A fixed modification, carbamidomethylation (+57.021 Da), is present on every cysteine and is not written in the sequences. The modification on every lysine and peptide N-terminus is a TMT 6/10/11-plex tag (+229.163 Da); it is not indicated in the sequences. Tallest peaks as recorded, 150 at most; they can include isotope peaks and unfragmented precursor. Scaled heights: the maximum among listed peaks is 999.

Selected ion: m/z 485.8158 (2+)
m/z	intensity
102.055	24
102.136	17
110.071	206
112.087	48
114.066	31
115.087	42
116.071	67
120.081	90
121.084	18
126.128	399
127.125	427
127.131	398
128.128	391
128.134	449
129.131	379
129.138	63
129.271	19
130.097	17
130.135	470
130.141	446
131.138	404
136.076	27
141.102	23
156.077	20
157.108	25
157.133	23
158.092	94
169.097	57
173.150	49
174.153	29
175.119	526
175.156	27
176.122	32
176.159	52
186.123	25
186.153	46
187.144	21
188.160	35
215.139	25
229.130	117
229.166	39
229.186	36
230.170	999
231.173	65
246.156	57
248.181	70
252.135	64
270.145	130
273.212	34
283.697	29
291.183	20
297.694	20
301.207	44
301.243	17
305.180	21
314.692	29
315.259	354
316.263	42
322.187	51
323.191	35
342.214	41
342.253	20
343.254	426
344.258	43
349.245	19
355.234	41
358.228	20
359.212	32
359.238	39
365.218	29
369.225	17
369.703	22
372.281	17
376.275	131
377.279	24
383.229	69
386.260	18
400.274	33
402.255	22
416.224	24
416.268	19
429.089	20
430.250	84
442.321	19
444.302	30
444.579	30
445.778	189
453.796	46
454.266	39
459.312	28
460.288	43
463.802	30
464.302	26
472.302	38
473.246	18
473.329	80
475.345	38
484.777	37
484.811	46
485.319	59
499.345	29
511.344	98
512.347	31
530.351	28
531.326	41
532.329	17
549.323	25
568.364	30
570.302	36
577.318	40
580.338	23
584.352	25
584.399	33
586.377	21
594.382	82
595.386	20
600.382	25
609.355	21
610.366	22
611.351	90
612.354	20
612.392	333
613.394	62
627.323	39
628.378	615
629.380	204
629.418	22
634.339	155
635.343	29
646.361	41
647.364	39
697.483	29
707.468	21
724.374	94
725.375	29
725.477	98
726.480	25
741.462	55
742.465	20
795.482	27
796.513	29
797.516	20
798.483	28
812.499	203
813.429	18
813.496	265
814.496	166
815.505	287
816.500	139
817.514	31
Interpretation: LPATIAR
Reliability: 0.99
Lower-ranked matches: -
Modified residues: only the fixed ones
Molecular formula: C41[13C]4H80N11[15N]O11
Monoisotopic mass: 969.6174 Da
Bond coverage: 6 of 6
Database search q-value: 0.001
Measured neutral mass: 969.617 Da
Ion assignments:
- 112.087: imm R-17
- 126.128: reporter
- 127.125: reporter
- 127.131: reporter
- 128.128: reporter
- 128.134: reporter
- 129.131: reporter
- 129.138: reporter
- 130.135: reporter
- 130.141: reporter
- 131.138: reporter
- 157.108: y1-18
- 158.092: y1-17
- 175.119: y1
- 176.122: y1+i
- 229.130: y2-17
- 230.170: tag ion
- 231.173: tag ion+i
- 246.156: y2
- 252.135: int. PAT-18
- 270.145: int. PAT
- 314.692: y6(2+)
- 315.259: a1
- 316.263: a1+i
- 342.214: y3-17
- 343.254: b1
- 344.258: b1+i
- 359.238: y3
- 383.229: int. PATI
- 454.266: int. PATIA
- 460.288: y4
- 511.344: b3
- 512.347: b3+i
- 531.326: y5
- 532.329: y5+i
- 584.399: a4
- 594.382: b4-18
- 595.386: b4-18+i
- 610.366: y6-18
- 611.351: y6-17
- 612.354: y6-17+i
- 612.392: b4
- 613.394: b4+i
- 628.378: y6
- 629.380: y6+i
- 697.483: a5
- 707.468: b5-18
- 725.477: b5
- 726.480: b5+i
- 796.513: b6
- 797.516: b6+i

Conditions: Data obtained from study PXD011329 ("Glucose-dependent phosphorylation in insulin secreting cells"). Organism of origin: Rattus norvegicus. Sample details: strain: INS-1E; material: cell lysate; medium: Krebs-Ringer bicarbonate HEPES buffer; multiplexed conditions: high glucose 16.7 mM and low glucose 2.5 mM at 5, 30 and 60 min. Cleaved with trypsin. The mass spectrometer used for acquisition was LTQ Orbitrap Elite.